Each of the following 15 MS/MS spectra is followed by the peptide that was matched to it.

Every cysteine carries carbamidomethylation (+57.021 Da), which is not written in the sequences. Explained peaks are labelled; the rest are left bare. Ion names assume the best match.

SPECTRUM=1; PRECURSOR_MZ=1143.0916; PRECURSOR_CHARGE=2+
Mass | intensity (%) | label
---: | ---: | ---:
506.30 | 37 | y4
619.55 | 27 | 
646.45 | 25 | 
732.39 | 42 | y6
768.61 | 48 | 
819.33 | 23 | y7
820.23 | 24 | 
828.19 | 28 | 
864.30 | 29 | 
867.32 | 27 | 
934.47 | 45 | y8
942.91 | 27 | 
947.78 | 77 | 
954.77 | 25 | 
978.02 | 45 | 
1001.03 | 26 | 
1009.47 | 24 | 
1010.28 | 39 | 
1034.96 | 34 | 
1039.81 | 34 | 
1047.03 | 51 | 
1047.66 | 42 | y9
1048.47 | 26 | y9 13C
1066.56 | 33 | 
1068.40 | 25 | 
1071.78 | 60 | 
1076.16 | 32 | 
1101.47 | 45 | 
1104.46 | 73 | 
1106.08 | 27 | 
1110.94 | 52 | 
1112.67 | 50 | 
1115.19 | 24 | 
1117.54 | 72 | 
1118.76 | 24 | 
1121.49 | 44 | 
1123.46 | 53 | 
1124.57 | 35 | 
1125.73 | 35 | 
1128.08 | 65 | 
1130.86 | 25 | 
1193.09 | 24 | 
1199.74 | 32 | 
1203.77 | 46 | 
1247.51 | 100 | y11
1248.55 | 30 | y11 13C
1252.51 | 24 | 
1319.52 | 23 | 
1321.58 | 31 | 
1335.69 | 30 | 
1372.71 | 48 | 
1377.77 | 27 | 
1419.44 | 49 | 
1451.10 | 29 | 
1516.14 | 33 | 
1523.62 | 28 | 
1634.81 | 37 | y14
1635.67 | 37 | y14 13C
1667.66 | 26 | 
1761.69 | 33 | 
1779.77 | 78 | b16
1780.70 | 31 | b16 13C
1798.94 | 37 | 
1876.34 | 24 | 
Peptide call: GVETTYNCLSLIDSILPVYK
Confidence: fairly confident
Theoretical neutral mass: 2284.1661 Da
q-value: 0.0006

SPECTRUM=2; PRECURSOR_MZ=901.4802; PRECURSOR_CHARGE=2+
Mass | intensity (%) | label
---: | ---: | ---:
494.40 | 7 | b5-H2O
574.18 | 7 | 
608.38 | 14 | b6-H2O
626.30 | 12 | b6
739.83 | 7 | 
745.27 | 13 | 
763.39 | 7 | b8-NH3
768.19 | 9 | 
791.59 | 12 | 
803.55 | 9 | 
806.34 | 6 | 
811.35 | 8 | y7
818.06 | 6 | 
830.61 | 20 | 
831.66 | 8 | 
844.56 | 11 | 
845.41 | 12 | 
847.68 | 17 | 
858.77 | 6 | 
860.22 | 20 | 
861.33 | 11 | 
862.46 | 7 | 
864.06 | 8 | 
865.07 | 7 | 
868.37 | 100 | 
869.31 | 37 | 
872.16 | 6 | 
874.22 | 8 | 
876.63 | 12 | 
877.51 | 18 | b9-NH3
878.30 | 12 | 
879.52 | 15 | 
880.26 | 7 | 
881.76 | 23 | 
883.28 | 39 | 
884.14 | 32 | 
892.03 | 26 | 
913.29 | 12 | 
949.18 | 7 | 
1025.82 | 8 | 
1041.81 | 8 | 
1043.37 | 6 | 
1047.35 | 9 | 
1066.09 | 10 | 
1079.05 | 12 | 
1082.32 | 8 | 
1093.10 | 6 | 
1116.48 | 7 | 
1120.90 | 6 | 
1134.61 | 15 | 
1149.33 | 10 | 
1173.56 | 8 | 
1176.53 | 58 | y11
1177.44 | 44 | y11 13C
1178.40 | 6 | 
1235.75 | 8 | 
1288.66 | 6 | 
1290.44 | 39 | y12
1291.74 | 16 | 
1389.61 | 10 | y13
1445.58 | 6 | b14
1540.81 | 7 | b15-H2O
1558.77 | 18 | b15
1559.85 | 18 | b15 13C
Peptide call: LVTVVNPGNPSGM[+15.9949]YIPK
Confidence: confident
Theoretical neutral mass: 1800.9444 Da
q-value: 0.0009

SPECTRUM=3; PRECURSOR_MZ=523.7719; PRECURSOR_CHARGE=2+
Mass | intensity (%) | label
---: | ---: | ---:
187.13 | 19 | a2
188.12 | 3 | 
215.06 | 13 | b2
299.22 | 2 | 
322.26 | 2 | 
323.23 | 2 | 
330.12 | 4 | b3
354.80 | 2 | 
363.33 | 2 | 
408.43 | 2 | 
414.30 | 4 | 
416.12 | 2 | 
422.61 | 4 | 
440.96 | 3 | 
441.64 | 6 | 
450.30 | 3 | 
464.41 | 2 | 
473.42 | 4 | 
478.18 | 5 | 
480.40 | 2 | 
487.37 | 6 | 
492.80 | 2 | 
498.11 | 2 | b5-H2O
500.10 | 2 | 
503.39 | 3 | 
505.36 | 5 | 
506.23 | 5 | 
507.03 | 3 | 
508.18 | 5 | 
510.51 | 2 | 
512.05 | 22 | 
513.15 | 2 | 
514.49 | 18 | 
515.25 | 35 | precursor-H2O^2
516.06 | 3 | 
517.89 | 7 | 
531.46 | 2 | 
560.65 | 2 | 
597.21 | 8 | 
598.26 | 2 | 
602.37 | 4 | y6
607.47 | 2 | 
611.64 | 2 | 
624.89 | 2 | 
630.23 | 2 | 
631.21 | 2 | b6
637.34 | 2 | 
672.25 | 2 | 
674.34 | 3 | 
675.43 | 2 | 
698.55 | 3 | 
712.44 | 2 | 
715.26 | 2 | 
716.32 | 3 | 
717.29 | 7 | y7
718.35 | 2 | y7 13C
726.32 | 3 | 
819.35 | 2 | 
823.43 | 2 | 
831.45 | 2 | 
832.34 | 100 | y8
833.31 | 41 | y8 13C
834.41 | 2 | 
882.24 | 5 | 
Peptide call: TIDDADGLVK
Confidence: confident
Theoretical neutral mass: 1045.5292 Da
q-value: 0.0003

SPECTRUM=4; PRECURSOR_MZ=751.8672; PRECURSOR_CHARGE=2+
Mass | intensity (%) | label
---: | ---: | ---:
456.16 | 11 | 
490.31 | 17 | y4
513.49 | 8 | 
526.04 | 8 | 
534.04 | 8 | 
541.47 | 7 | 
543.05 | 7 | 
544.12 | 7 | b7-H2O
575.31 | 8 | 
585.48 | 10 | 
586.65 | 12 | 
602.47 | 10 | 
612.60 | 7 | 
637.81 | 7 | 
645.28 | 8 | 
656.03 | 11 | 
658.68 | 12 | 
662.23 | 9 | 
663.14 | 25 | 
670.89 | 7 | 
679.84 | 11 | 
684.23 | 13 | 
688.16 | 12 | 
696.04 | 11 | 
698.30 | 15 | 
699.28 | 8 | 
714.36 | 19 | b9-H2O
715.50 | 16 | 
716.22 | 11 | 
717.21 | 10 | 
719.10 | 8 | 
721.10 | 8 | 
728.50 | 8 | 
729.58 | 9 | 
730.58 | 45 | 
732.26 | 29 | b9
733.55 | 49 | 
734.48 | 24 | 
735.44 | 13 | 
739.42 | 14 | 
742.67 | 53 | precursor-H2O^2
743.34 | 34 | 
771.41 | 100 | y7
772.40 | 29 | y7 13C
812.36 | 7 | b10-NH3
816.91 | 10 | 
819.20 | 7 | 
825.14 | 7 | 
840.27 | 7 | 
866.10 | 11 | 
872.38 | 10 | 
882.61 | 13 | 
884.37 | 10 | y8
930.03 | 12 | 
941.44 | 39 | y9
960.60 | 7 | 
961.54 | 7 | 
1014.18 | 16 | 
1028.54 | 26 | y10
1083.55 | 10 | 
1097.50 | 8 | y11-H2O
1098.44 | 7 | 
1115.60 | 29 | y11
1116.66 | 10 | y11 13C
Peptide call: MGAGASSGLPAIDAER
Confidence: fairly confident
Theoretical neutral mass: 1501.7195 Da
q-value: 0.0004

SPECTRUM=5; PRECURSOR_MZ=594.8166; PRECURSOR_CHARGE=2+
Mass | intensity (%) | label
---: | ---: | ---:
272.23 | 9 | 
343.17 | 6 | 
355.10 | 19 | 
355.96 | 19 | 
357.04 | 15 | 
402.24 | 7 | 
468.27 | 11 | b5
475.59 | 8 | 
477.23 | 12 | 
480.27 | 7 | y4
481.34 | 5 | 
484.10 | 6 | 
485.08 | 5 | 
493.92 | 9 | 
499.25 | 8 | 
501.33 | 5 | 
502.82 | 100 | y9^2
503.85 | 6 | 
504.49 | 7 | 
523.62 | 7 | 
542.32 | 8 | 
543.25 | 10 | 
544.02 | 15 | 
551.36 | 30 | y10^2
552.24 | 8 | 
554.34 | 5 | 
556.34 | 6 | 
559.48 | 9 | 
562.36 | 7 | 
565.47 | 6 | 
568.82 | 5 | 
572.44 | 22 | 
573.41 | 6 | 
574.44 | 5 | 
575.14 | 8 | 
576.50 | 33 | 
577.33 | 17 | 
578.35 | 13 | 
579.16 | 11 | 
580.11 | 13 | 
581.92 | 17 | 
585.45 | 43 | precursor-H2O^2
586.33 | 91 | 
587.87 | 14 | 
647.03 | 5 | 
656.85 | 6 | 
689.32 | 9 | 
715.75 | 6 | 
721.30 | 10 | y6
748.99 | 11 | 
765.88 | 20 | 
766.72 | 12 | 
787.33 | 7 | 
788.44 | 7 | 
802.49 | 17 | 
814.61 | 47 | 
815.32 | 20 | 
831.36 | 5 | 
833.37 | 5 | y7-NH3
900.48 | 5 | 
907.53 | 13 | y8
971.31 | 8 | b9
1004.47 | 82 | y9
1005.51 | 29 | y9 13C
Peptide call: SPPGEIQYVAK
Confidence: confident
Theoretical neutral mass: 1187.6186 Da
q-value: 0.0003

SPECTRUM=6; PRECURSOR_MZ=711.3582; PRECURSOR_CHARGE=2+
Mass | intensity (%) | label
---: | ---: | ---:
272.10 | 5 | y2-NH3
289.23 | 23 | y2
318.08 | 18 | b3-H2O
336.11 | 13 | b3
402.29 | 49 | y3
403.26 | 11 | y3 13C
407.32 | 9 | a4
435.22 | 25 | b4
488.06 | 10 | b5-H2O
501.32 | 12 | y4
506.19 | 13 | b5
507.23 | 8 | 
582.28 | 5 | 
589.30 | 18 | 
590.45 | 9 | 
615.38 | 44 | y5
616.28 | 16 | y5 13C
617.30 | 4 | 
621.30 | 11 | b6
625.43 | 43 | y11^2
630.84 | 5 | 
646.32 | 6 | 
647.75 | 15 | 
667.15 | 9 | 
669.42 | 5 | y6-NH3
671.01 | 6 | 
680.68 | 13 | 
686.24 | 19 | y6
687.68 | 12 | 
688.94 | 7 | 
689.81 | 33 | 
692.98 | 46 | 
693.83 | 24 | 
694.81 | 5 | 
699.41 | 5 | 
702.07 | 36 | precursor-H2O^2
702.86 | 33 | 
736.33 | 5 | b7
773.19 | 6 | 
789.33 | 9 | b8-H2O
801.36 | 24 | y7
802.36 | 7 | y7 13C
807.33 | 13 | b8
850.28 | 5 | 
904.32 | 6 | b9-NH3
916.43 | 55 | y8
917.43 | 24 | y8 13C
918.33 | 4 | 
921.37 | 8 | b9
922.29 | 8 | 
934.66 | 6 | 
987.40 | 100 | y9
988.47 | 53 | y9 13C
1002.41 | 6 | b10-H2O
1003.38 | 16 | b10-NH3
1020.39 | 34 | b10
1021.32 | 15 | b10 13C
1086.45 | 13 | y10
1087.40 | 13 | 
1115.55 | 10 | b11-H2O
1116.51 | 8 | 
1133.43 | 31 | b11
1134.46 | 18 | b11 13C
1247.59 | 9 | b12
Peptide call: ATYVADDANVLNR
Confidence: confident
Theoretical neutral mass: 1420.6947 Da
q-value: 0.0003

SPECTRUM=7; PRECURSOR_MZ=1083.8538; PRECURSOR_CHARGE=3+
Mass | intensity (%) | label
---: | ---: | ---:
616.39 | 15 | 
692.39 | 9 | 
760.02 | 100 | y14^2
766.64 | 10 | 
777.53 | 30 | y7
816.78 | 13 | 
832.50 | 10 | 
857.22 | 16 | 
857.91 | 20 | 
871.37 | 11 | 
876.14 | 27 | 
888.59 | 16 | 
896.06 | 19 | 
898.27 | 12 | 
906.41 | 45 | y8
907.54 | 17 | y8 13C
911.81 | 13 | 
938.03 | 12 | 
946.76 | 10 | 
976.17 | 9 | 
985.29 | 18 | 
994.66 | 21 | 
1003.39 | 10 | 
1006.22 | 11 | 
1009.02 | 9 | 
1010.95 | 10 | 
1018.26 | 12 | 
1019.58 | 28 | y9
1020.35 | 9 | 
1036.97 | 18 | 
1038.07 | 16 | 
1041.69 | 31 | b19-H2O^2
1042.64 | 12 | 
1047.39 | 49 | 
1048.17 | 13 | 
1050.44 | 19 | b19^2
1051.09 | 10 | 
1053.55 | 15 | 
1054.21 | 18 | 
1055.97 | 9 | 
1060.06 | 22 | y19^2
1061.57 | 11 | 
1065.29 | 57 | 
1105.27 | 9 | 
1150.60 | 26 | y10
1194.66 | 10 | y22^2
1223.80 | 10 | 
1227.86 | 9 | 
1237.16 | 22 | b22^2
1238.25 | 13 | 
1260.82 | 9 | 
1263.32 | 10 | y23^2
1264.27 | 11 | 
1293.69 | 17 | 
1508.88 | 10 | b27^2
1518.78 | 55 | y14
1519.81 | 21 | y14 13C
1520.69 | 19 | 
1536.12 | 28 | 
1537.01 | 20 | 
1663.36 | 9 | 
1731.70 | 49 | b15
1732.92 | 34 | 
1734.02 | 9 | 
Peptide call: LIDYGYHAPTMSWPVPGTLMIEPTESESK
Confidence: fairly confident
Theoretical neutral mass: 3248.5410 Da
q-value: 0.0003

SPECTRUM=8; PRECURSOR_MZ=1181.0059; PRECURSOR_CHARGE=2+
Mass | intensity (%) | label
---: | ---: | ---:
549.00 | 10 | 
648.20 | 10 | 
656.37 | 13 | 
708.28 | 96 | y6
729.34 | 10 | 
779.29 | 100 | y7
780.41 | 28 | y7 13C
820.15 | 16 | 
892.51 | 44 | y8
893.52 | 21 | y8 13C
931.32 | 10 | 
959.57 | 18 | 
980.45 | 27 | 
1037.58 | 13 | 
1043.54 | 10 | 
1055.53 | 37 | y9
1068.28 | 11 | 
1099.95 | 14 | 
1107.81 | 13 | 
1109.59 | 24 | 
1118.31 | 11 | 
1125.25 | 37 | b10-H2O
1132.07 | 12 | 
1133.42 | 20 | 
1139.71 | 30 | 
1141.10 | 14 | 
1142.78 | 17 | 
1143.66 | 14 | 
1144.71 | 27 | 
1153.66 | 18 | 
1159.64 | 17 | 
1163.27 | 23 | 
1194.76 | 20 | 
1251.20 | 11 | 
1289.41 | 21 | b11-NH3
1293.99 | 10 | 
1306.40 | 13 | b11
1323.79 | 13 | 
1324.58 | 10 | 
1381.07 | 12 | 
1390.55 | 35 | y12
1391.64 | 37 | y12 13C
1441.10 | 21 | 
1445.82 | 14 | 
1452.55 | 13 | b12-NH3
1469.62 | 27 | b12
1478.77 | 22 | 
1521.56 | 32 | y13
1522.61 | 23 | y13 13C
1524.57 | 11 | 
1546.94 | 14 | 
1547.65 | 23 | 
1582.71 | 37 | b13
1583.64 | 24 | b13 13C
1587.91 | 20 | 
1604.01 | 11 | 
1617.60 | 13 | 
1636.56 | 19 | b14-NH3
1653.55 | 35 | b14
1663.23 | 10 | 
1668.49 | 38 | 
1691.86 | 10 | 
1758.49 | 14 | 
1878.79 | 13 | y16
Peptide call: FFGMDNQMGDYYIAPAFMDK
Confidence: fairly confident
Theoretical neutral mass: 2359.9952 Da
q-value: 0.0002

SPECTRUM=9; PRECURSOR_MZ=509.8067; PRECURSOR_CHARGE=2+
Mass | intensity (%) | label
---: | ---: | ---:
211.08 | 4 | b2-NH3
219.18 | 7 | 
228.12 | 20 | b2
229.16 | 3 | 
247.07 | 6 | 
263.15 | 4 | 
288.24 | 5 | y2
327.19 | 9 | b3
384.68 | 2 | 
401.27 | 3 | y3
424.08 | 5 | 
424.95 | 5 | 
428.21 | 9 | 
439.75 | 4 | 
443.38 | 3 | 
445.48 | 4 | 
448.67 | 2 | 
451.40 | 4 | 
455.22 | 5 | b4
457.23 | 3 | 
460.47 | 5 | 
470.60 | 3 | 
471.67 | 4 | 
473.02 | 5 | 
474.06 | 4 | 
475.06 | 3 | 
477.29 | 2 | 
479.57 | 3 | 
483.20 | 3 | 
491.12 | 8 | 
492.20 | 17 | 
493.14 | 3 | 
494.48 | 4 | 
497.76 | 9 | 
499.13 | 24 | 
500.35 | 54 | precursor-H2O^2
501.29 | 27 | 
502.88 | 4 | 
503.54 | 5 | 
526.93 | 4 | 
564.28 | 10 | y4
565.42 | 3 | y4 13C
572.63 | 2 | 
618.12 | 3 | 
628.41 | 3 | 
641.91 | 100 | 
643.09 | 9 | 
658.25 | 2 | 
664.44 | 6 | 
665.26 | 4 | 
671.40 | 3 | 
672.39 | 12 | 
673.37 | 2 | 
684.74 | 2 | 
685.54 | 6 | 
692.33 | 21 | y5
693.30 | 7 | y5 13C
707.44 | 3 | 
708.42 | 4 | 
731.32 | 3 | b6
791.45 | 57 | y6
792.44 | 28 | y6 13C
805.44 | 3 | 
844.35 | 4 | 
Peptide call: VQVQYLLR
Confidence: confident
Theoretical neutral mass: 1017.5971 Da
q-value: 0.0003

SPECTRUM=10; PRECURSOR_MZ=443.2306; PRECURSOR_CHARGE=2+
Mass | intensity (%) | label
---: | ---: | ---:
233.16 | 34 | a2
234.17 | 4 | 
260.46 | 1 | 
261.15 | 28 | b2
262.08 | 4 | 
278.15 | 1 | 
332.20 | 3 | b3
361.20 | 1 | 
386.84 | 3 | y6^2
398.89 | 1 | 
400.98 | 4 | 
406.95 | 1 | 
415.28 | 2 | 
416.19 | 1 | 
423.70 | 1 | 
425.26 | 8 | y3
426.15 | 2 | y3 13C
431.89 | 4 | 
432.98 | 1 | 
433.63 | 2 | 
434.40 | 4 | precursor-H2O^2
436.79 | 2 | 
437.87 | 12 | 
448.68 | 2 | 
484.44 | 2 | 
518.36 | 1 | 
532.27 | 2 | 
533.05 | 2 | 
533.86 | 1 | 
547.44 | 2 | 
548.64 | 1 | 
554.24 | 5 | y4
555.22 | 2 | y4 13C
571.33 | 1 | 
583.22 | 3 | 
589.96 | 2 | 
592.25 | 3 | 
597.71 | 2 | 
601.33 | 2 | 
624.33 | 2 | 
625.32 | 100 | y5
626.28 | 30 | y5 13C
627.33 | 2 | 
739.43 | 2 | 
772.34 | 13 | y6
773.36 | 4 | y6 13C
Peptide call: LFAEFMK
Confidence: confident
Theoretical neutral mass: 884.4466 Da
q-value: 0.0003

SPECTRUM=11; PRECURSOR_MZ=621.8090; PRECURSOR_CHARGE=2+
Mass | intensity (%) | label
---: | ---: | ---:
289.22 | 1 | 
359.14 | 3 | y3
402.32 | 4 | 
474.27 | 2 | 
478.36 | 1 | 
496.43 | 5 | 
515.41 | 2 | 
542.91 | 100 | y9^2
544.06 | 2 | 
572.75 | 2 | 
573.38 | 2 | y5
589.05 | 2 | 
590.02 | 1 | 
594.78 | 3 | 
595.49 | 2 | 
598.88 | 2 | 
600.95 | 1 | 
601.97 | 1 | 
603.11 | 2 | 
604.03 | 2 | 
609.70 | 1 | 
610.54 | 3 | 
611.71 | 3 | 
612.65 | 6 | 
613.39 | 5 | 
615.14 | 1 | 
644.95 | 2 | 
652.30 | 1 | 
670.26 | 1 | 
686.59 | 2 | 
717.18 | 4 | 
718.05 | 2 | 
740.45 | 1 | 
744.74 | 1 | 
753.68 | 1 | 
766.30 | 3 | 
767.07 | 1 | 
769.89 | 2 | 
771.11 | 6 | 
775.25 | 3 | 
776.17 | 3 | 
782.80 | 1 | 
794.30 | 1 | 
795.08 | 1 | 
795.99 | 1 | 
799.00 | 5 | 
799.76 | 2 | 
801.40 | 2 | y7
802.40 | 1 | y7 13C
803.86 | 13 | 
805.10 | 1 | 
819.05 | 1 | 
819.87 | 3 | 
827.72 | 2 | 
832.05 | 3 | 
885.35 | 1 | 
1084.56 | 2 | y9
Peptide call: SAPWDIVDSPR
Confidence: confident
Theoretical neutral mass: 1241.6041 Da
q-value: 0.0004

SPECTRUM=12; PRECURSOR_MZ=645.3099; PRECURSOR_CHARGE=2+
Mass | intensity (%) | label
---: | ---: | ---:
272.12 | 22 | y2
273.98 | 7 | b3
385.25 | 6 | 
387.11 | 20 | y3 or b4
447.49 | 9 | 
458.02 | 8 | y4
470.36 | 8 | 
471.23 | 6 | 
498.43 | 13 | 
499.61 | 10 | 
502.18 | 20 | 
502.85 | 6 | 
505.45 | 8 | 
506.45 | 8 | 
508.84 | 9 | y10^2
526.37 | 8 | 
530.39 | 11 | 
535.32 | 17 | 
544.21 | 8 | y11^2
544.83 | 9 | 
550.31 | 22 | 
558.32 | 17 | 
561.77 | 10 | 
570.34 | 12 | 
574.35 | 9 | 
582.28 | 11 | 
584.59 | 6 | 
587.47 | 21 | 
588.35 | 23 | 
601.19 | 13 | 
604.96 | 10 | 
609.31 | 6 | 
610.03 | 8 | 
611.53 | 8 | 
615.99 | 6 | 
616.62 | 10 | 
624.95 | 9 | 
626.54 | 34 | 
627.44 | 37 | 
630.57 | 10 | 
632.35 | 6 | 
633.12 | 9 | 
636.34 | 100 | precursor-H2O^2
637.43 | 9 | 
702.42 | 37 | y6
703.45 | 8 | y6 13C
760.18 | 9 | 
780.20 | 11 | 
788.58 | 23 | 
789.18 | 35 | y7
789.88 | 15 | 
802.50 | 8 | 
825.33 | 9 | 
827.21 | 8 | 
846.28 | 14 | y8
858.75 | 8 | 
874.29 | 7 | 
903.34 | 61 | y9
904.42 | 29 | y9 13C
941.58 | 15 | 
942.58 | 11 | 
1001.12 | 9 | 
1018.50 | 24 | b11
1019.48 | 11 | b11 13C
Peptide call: DSAIGGSPFADPR
Confidence: confident
Theoretical neutral mass: 1288.6048 Da
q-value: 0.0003

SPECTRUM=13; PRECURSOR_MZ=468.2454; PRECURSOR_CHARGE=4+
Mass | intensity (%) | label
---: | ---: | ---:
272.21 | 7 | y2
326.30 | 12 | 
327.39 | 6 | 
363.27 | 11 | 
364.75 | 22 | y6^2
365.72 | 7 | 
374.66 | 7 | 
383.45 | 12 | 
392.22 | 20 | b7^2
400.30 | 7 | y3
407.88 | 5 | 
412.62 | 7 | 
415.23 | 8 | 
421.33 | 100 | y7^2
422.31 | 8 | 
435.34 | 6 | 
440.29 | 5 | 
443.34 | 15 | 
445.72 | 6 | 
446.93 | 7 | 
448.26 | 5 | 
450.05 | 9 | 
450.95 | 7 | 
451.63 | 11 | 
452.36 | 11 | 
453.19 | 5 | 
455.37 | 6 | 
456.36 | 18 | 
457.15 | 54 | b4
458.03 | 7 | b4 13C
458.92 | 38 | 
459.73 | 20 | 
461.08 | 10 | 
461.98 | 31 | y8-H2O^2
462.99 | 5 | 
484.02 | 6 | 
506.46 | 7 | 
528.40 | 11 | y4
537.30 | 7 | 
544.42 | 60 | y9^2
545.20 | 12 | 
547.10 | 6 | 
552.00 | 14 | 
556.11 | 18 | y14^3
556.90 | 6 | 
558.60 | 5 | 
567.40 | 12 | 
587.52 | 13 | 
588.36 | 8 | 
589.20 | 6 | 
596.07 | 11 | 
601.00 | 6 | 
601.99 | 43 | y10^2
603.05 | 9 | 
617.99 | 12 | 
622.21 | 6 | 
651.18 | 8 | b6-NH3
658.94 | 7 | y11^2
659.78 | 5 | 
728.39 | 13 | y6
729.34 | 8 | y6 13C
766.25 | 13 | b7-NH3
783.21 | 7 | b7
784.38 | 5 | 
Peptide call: GFHDPNDFVLSIQKPR
Confidence: confident
Theoretical neutral mass: 1868.9533 Da
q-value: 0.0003

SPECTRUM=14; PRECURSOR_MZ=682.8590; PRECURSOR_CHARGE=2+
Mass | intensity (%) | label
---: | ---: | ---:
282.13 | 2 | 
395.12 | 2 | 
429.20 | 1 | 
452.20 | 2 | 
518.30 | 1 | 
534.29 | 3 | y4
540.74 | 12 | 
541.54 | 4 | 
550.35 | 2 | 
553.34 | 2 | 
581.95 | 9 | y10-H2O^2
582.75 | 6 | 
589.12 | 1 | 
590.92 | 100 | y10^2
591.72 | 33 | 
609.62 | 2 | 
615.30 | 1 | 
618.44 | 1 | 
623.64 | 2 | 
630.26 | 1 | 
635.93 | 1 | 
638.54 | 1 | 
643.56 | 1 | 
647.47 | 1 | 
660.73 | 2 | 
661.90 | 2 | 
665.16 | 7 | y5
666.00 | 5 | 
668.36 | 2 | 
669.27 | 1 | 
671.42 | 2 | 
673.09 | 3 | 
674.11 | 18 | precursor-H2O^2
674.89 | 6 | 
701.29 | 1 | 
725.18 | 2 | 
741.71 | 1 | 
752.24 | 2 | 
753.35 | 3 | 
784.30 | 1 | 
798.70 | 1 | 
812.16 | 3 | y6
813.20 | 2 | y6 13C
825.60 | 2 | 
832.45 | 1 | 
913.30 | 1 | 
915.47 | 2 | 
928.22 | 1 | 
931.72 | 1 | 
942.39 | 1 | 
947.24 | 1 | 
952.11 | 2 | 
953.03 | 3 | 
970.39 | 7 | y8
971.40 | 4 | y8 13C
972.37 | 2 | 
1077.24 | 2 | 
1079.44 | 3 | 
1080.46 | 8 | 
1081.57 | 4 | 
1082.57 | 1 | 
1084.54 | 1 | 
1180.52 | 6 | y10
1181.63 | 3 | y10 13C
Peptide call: ALPLGTFMDMLR
Confidence: confident
Theoretical neutral mass: 1363.6992 Da
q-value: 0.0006

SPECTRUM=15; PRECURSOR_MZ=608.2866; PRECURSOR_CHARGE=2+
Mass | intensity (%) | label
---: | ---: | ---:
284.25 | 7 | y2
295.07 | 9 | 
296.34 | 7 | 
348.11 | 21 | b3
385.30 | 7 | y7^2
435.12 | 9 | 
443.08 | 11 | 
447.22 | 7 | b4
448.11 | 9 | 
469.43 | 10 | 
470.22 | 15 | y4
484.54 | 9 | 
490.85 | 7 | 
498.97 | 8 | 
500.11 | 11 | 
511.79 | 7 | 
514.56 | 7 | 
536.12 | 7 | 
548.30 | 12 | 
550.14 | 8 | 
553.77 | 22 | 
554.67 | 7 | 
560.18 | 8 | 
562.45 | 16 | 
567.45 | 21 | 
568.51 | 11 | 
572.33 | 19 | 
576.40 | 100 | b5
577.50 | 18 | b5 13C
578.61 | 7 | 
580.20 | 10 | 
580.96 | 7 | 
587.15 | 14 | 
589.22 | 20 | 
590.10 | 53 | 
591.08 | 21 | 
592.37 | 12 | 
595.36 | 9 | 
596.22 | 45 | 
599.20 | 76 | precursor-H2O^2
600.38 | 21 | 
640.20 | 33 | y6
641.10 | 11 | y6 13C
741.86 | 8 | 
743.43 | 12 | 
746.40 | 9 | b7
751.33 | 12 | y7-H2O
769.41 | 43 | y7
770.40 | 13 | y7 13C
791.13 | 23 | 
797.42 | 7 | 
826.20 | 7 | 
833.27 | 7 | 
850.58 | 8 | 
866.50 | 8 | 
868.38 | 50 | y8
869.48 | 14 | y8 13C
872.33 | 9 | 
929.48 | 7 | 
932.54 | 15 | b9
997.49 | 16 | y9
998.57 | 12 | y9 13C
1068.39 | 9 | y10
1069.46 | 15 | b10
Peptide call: M[+15.9949]AEVEGLDAHK
Confidence: confident
Theoretical neutral mass: 1214.5601 Da
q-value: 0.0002

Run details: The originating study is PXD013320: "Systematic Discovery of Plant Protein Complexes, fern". The sample was obtained from Ceratopteris richardii. The proteins were cleaved with trypsin. The experiment used Orbitrap Fusion as its mass spectrometer. Fragment m/z values are accurate only to about 0.5.